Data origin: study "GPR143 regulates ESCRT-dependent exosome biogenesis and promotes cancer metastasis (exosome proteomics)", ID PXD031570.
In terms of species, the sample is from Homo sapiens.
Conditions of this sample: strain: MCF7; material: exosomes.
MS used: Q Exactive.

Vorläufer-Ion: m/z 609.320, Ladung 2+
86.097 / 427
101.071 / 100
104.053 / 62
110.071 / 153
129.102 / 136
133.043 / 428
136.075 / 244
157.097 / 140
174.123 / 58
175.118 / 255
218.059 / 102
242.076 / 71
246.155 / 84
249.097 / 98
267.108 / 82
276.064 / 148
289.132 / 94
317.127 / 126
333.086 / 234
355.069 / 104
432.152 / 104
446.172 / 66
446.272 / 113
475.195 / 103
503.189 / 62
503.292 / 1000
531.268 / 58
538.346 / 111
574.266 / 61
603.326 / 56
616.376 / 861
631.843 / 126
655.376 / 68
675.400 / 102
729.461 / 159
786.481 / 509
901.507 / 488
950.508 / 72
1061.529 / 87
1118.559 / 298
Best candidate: VGC[+57.0215]DGLLGSLAR - 0.99
Molecular formula: C50H88N16O17S
Explained intensity: 77%
Cleavages seen: 10 of 11
Taxon: Homo sapiens
Interpreted peaks:
- Imm-L/I, 86.097
- a2, 129.102
- Imm-C(cam), 133.043
- b2, 157.097
- y1, 175.118
- int. GC[+57.0215], 218.059
- y2, 246.155
- int. C[+57.0215]D, 276.064
- a3, 289.132
- b3, 317.127
- int. GC[+57.0215]D, 333.086
- b4, 432.152
- int. C[+57.0215]DGL, 446.172
- y4, 446.272
- y5, 503.292
- y10(2+), 531.268
- y6, 616.376
- y7, 729.461
- y8, 786.481
- y9, 901.507
- y10, 1061.529
- y11, 1118.559